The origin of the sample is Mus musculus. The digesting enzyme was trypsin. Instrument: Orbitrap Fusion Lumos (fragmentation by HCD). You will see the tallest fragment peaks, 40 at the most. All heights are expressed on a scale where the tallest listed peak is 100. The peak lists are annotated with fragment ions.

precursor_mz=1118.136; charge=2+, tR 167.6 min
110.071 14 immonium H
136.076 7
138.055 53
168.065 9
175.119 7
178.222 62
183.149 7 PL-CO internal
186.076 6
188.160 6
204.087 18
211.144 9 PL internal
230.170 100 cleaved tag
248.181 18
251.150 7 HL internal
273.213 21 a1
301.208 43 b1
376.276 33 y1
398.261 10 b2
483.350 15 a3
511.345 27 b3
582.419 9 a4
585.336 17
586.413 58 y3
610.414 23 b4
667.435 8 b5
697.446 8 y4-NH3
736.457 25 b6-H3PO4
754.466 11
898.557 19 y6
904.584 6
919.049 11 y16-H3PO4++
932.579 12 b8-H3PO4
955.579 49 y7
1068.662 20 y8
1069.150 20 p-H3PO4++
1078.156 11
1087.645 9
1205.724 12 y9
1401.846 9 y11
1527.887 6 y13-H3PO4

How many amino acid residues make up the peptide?
The peptide has 17 residues.

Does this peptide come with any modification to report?
Affirmative: a TMT 6/10/11-plex tag on the N-terminus, phosphorylation on S6 and a TMT 6/10/11-plex tag on K17.

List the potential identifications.
[+229.1629]-APLVGS[+79.9663]PVHLGPSQPLK[+229.1629]
Match confidence: 0.99

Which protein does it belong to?
Nestin (Nes, Q6P5H2), residues 1832 to 1848.

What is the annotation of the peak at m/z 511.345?
m/z 511.345 is due to b3, that is, the first 3 residues (APL), charge 1+.